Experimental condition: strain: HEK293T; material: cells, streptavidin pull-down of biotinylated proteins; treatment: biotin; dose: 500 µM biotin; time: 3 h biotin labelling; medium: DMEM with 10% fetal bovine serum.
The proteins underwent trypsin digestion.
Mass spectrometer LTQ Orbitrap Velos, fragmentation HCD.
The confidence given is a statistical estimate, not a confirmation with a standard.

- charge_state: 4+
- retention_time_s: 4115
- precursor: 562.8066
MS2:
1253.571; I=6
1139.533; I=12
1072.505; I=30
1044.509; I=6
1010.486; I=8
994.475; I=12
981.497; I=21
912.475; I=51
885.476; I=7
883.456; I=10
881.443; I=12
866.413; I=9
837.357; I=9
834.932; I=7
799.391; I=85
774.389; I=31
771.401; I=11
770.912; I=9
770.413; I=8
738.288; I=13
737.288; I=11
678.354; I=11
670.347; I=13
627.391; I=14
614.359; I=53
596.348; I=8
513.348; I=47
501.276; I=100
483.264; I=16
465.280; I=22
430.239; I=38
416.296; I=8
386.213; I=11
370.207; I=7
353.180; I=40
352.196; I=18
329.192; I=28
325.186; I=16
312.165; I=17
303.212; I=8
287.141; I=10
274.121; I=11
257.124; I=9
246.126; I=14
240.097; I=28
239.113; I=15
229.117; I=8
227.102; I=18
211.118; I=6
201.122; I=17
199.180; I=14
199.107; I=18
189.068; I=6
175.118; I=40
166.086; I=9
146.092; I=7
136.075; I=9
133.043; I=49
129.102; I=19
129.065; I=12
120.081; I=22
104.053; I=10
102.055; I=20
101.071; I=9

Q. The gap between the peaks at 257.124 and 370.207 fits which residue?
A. The observed gap, 113.083, agrees with the residue mass of leucine or isoleucine (L/I), 113.084.

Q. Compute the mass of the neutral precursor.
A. Applying (m/z − 1.00728) × 4 yields 2247.197 Da.

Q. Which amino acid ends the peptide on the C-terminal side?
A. Arginine [R].

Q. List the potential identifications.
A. QQLIPELVRNGDEENPLKR (99%)

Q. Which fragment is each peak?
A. 175.12 y1, 303.21 y2, 416.30 y3, 513.35 y4, 627.39 y5, 885.48 y7, 353.18 y9+++, 770.41 y13++, 834.93 y14++, 883.46 y15++, 257.12 b2, 370.21 b3, 596.35 b10++, 239.11 b2-H2O, 240.10 b2-NH3, 352.20 b3-H2O, 465.28 b4-H2O, 101.07 a1, 325.19 int NPL, 102.06 immonium E, 770.91 y13++ isotope
Likely also present: DLERGVEIC[+57.0215]IATPGR, 3+, precursor 562.63. Ions: 229.12 b2, 329.19 y3, 430.24 y4, 501.28 y5, 614.36 y6, 670.35 b6, 774.39 y7, 799.39 b7, 912.48 b8, 1072.51 b9